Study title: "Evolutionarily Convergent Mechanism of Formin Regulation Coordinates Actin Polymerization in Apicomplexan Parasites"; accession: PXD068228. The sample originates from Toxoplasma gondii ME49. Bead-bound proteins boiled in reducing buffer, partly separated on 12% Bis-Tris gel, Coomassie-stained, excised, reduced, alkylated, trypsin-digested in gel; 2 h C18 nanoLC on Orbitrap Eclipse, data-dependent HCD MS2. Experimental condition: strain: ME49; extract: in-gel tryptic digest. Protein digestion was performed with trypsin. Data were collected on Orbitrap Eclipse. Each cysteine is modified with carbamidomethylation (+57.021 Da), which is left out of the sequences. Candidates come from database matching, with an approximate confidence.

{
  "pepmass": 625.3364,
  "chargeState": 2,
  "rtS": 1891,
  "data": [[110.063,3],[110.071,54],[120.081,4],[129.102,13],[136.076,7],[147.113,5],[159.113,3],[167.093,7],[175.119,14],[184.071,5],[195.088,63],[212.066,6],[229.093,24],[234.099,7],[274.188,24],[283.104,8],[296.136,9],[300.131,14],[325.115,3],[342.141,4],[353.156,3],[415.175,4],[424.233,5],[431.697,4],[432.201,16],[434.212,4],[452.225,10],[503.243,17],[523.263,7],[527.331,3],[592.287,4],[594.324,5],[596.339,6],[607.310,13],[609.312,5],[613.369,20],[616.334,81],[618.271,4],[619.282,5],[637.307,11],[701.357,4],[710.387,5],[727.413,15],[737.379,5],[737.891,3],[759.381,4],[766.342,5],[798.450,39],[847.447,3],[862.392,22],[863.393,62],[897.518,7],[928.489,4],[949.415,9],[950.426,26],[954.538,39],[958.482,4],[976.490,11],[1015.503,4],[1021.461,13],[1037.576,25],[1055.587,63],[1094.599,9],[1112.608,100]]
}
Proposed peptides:
1. HGTGVANPLEVR | confident
Molecular formula: C53H88N18O17
Monoisotopic mass: 1248.6575 Da
Error: +0.6 ppm
Intensity explained: 65%
Backbone bonds with an ion: 10 of 11
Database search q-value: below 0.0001
From protein: G-patch domain-containing protein (TGME49_233080, A0A125YSI1)
Protein positions: 263-274
Taxon: Toxoplasma gondii
Residues the ladder does not order: P8-L9
Ion assignments: 110.071 = immonium H | 167.093 = a2 | 175.119 = y1 | 195.088 = b2 | 274.188 = y2 | 296.136 = b3 | 353.156 = b4 | 424.233 = a5 | 434.212 = b5-18 | 452.225 = b5 | 523.263 = b6 | 596.339 = y5-17 | 609.312 = a7 | 613.369 = y5 | 616.334 = p-18^2 | 637.307 = b7 | 710.387 = y6-17 | 727.413 = y6 | 798.450 = y7 | 847.447 = b9 | 897.518 = y8 | 954.538 = y9 | 958.482 = b10-18 | 976.490 = b10 | 1037.576 = y10-18 | 1055.587 = y10 | 1094.599 = y11-18 | 1112.608 = y11